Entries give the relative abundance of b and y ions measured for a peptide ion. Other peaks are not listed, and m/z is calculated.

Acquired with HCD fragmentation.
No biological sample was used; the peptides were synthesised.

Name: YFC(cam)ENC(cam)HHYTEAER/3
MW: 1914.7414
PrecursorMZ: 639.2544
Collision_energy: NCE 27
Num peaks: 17
175.119 3 y1
311.139 12 b2
375.199 2 y3
453.209 3 y7++
471.170 4 b3
504.241 2 y4
521.739 3 y8++
574.705 2 b8++
601.754 4 y9++
605.289 5 y5
658.775 10 y10++
723.297 17 y11++
768.352 7 y6
803.312 100 y12++
876.846 23 y13++
905.411 5 y7
1042.470 1 y8

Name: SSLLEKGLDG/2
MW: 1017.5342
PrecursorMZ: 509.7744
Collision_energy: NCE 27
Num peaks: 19
175.071 26 b2
191.066 21 y2
288.155 25 b3
361.172 1 y4
366.200 3 y7++
401.239 8 b4
422.742 19 y8++
466.258 2 y9++
472.258 7 b9++
489.267 20 y5
530.282 3 b5
618.309 73 y6
658.377 2 b6
715.398 6 b7
731.393 100 y7
828.483 16 b8
844.477 42 y8
931.509 4 y9
943.509 2 b9

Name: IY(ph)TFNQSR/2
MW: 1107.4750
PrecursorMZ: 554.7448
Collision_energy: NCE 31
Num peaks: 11
175.119 7 y1
262.151 10 y2
357.121 57 b2
390.210 10 y3
458.169 14 b3
504.252 25 y4
605.237 2 b4
651.321 28 y5
719.280 1 b5
752.369 100 y6
995.398 55 y7

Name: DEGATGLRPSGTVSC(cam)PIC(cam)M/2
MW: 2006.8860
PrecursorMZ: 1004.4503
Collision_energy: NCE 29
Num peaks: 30
150.058 1 y1
245.077 3 b2
302.098 7 b3
310.089 100 y2
373.135 5 b4
423.173 3 y3
474.183 2 b5
520.226 75 y4
531.205 4 b6
571.775 1 b12++
621.310 4 b13++
644.289 2 b7
664.826 3 b14++
680.256 13 y5
744.841 5 b15++
767.288 4 y6
793.367 7 b16++
800.390 22 b8
849.909 5 b17++
929.925 4 b18++
984.474 2 b10
1041.496 2 b11
1142.544 5 b12
1208.511 6 y11
1241.612 20 b13
1328.644 13 b14
1364.612 4 y12
1477.696 1 y13
1488.675 22 b15
1698.812 2 b17

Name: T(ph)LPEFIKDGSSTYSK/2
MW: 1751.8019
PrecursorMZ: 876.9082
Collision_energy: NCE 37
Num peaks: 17
147.113 34 y1
234.145 69 y2
397.208 29 y3
486.735 12 y9++
498.256 14 y4
585.288 16 y5
616.812 9 y11++
672.320 16 y6
681.333 11 y12++
729.341 80 y7
729.859 94 y13++
844.368 82 y8
972.463 100 y9
1085.547 49 y10
1232.616 51 y11
1361.658 23 y12
1458.711 35 y13

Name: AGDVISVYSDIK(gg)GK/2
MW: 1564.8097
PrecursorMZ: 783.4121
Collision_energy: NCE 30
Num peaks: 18
129.066 2 b2
147.113 2 y1
204.134 9 y2
244.093 55 b3
343.161 60 b4
446.272 25 y3
456.245 14 b5
543.277 6 b6
559.356 13 y4
612.335 1 y10++
642.346 2 b7
674.383 9 y5
761.415 34 y6
805.409 1 b8
924.479 73 y7
1023.547 25 y8
1110.579 100 y9
1223.663 33 y10

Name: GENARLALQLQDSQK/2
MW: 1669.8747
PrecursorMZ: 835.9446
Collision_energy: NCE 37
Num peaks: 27
147.113 32 y1
187.071 7 b2
275.171 15 y2
301.114 6 b3
356.690 2 b7++
362.203 55 y3
372.151 3 b4
413.233 8 b8++
477.230 30 y4
528.253 23 b5
533.804 2 b10++
605.289 14 y5
641.337 12 b6
712.374 37 b7
718.373 19 y6
742.913 15 y13++
825.458 65 b8
846.432 9 y7
953.516 100 b9
959.516 8 y8
1030.553 8 y9
1066.600 44 b10
1143.637 5 y10
1194.659 31 b11
1309.686 79 b12
1396.718 14 b13
1524.776 5 b14

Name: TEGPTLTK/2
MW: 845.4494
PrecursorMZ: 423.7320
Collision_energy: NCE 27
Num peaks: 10
147.113 3 y1
231.098 31 b2
248.160 7 y2
280.176 2 y5++
288.119 3 b3
361.245 4 y3
462.292 2 y4
559.345 10 y5
616.366 100 y6
745.409 11 y7

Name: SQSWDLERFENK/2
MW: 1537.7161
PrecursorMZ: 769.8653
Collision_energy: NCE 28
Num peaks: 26
147.113 22 y1
216.098 100 b2
261.156 69 y2
303.130 38 b3
390.198 6 y3
468.251 4 y7++
489.209 3 b4
537.267 14 y4
604.236 15 b5
618.804 22 y9++
639.791 3 b10++
662.320 82 y10++
693.368 28 y5
696.813 4 b11++
717.320 6 b6
726.349 12 y11++
822.410 23 y6
846.363 5 b7
935.495 45 y7
1002.464 17 b8
1050.521 54 y8
1149.532 15 b9
1236.601 35 y9
1278.575 61 b10
1323.633 81 y10
1392.618 19 b11

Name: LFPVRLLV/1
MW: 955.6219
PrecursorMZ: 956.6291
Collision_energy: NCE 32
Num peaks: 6
261.160 27 b2
358.213 17 b3
500.355 14 y4
613.382 100 b5
696.477 43 y6
726.466 30 b6

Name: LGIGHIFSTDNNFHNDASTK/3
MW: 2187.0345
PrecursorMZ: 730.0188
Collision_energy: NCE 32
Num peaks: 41
147.113 67 y1
171.113 14 b2
248.160 48 y2
284.197 5 b3
335.193 28 y3
341.218 5 b4
386.683 36 y7++
406.230 76 y4
460.217 10 y8++
478.277 100 b5
517.239 10 y9++
521.257 29 y5
574.260 30 y10++
578.293 11 b11++
591.361 69 b6
631.773 7 y11++
635.299 90 y6
682.297 9 y12++
725.813 32 y13++
738.430 30 b7
772.358 87 y7
777.378 9 b14++
799.348 71 y14++
825.462 11 b8
834.400 9 b15++
855.890 33 y15++
891.913 18 b16++
919.427 39 y8
924.419 11 y16++
952.930 16 y17++
970.948 4 b18++
1033.470 11 y9
1041.536 24 b10
1147.513 10 y10
1155.579 13 b11
1262.540 7 y11
1269.622 16 b12
1363.587 5 y12
1416.691 11 b13
1450.619 8 y13
1597.688 10 y14

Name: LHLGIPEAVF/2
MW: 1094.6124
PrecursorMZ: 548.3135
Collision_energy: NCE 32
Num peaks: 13
166.086 68 y1
251.150 17 b2
265.155 18 y2
316.200 12 b6++
364.234 14 b3
380.721 6 b7++
416.240 8 b8++
421.256 29 b4
534.340 100 b5
562.287 5 y5
760.435 48 b7
831.472 96 b8
930.541 19 b9

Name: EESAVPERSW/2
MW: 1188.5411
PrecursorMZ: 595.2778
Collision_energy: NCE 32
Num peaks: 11
205.097 5 y1
259.092 4 b2
337.666 7 y5++
346.124 4 b3
417.162 6 b4
448.230 4 y3
577.273 2 y4
674.326 100 y5
773.394 13 y6
844.431 7 y7
931.463 17 y8

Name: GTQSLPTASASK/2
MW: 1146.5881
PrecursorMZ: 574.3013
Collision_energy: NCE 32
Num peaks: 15
147.113 1 y1
159.076 5 b2
234.145 3 y2
287.135 3 b3
305.182 4 y3
331.179 10 y7++
374.167 6 b4
392.214 8 y4
463.251 5 y5
487.251 3 b5
564.299 4 y6
661.352 100 y7
774.436 11 y8
861.468 23 y9
989.526 3 y10